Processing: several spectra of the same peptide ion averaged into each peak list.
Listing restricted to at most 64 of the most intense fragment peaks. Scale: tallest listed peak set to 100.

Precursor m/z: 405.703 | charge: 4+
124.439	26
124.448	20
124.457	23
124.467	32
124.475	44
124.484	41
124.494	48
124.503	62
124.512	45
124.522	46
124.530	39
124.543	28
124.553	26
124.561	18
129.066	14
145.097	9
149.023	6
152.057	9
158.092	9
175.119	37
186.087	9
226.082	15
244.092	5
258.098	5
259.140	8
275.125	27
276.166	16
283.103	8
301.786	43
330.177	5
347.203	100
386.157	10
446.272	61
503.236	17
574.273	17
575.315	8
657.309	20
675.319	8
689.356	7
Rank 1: HHEVATAGQNEVATR
Chance of being right: 0.99
Alternative assignments: none
Elemental formula: C66H106N24O24; Share of listed intensity explained: 36%; Protein match: Glutamine synthetase (glnA, P0A9C5); Location: 211-225; Taxon: Escherichia coli
Fragment annotation:
158.09	y1-NH3
175.12	y1
259.14	y2-NH3
275.13	b2
276.17	y2
330.18	y3-NH3
347.20	y3
386.16	b3-H2O
446.27	y4
503.24	b4
574.27	b5
575.32	y5
657.31	b6-H2O
675.32	b6
689.36	y6

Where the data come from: The material is from Escherichia coli. Fragmentation method: HCD.